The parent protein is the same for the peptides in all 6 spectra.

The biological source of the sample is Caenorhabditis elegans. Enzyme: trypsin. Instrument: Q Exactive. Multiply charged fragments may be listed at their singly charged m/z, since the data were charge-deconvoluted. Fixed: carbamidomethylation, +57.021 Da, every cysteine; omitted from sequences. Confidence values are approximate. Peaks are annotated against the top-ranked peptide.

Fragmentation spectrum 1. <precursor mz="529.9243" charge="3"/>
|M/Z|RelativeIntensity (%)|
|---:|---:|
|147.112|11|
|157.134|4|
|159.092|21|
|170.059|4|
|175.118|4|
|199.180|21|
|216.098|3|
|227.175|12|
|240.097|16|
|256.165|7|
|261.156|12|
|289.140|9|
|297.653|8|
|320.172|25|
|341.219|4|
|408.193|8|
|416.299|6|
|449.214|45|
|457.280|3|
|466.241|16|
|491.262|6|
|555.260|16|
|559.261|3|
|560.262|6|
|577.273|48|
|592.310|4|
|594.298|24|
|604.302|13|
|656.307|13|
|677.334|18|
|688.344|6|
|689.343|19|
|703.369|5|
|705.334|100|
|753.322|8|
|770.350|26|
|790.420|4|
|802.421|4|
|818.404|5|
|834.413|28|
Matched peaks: {"y1+ +K": 147.112, "y2+ +N": 261.156, "y3+ +M(+15.99)": 408.193, "y4+ +F": 555.260, "y5+ +T": 656.307, "y6+ +N": 770.350, "b2+ +RY": 320.172, "b3+ +E": 449.214, "b4+ +Q": 577.273, "b4++": 289.140, "b5+ +Q": 705.334, "y4-CH4SO+": 491.262, "y5-CH4SO+": 592.310, "y6-NH3+": 753.322, "b4-H2O+": 559.261, "a5+": 677.334, "int. NT": 216.098}
Matches: {"RYEQQLNTFM(+15.99)NK": "very strong"}

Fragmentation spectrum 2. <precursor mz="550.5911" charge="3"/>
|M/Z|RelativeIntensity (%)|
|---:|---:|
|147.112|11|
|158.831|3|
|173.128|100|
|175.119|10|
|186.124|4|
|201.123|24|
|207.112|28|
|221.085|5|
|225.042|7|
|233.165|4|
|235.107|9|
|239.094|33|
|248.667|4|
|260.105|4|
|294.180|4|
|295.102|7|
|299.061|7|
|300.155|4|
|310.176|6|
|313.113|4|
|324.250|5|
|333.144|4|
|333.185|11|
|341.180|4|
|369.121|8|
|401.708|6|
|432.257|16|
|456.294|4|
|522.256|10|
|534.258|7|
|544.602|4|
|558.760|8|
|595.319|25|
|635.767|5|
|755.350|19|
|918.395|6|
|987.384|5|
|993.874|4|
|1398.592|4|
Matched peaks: {"y1+ +R": 175.119, "y3+ +TG": 333.185, "y4+ +V": 432.257, "y5+ +Y": 595.319, "y6+ +C": 755.350, "y9++ +PTY": 558.760, "b2+ +AY": 235.107, "b5+ +AEV": 534.258, "a2+": 207.112, "int. AEV": 300.155}
Matches: {"AYAEVPTYCYVTGR": "very strong"}

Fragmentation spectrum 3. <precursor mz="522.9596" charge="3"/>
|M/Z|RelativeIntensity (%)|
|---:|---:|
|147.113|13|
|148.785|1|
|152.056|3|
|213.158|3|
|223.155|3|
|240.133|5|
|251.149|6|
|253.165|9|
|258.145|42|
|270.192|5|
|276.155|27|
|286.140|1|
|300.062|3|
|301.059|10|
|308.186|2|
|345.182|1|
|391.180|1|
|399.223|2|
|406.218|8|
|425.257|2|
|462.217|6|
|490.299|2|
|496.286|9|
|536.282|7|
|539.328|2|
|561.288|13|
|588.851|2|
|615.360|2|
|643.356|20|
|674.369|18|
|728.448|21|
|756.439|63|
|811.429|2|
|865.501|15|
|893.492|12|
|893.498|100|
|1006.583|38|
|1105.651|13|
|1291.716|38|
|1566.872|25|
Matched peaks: {"y1+ +K": 147.113, "y2+ +E": 276.155, "y3+ +D": 391.180, "y4+ +A": 462.217, "y5+ +V": 561.288, "y6+ +L": 674.369, "y7+ +H": 811.429, "y7++": 406.218, "b2+ +IR": 270.192, "b4+ +PE": 496.286, "b5+ +F": 643.356, "b6+ +I": 756.439, "b7+ +H": 893.498, "b8+ +L": 1006.583, "b9+ +V": 1105.651, "b10++ +A": 588.851, "b11+ +D": 1291.716, "y2-H2O+": 258.145, "b2-NH3+": 253.165, "b4-NH3++": 240.133, "a5+": 615.360, "a6+": 728.448, "a7+": 865.501, "precursor+": 1566.872, "int. LV": 213.158, "int. IH-CO": 223.155, "int. IH": 251.149, "int. VAD": 286.140, "int. LVAD": 399.223}
Matches: {"IRPEFIHLVADEK": "very strong"}

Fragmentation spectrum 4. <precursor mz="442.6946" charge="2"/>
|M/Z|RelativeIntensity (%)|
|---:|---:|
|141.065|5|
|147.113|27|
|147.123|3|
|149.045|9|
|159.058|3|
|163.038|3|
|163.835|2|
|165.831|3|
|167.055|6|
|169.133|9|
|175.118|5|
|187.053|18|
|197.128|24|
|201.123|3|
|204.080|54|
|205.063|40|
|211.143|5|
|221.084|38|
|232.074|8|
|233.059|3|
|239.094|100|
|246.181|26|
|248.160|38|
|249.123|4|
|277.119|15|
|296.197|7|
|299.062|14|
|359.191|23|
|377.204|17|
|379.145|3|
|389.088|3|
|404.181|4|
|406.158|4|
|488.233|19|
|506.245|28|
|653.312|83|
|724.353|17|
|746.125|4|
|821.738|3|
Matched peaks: {"y1+ +K": 147.113, "y2+ +T": 248.160, "y3+ +E": 377.204, "y4+ +E": 506.245, "y5+ +F": 653.312, "y6+ +A": 724.353, "b2+ +CA": 232.074, "b3+ +F": 379.145, "y3-H2O+": 359.191, "y4-H2O+": 488.233, "a2+": 204.080, "int. FE-CO": 249.123, "int. FE": 277.119, "int. FEE": 406.158}
Matches: {"CAFEETK": "very strong"}

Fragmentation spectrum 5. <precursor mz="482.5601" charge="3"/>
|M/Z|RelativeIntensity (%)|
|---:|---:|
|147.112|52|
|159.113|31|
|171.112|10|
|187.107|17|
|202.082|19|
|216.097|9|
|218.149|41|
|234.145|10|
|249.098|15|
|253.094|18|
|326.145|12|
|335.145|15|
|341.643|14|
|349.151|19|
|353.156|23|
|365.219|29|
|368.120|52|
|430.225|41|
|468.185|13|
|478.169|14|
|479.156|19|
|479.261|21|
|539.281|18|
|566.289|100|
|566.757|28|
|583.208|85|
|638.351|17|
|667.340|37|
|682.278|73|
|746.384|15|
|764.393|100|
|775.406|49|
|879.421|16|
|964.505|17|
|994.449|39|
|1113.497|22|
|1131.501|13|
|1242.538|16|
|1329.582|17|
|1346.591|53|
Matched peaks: {"y1+ +K": 147.112, "y2+ +A": 218.149, "y3+ +F": 365.219, "y4+ +N": 479.261, "y5+ +S": 566.289, "y6+ +T": 667.340, "y7+ +P": 764.393, "y8+ +D": 879.421, "y9+ +D": 994.449, "y10+ +H": 1131.501, "y12+ +SQ": 1346.591, "b2+ +VS": 187.107, "b6+": 682.278, "b6++": 341.643, "y7-H2O+": 746.384, "y10-H2O+": 1113.497, "y11-NH3+": 1242.538, "a2+": 159.113, "int. SN": 202.082, "int. SQ": 216.097, "int. HD": 253.094, "int. SQH-H2O": 335.145, "int. SNF": 349.151, "int. SQH": 353.156, "int. HDD": 368.120, "int. SQHD": 468.185}
Matches: {"VSQHDDPTSNFAK": "very strong"}

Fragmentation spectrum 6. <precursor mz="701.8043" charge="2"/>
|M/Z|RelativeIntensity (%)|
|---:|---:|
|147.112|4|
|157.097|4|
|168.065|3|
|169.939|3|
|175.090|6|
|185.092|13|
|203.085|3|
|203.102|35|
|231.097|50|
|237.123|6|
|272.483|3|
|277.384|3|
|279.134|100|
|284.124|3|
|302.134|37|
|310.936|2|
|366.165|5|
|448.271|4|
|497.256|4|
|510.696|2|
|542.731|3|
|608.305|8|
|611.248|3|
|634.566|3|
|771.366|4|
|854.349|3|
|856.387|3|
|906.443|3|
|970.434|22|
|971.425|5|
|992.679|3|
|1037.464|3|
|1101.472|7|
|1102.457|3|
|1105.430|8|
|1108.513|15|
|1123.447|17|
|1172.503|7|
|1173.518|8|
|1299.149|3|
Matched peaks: {"y1+ +K": 147.112, "y4+ +STL": 448.271, "y5+ +C": 608.305, "y7+ +TM(+15.99)": 856.387, "y8+ +N": 970.434, "y9+ +M": 1101.472, "y10+ +A": 1172.503, "b2+ +TE": 231.097, "b3+ +A": 302.134, "y9-NH3++": 542.731, "y10-CH4SO+": 1108.513, "b3-H2O+": 284.124, "a2+": 203.102, "int. AM-CO": 175.090, "int. AM": 203.085}
Matches: {"TEAMNTM(+15.99)CSTLK": "very strong"}

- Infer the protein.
  Acetyl-CoA carboxylase (pod-2, H2L0M0).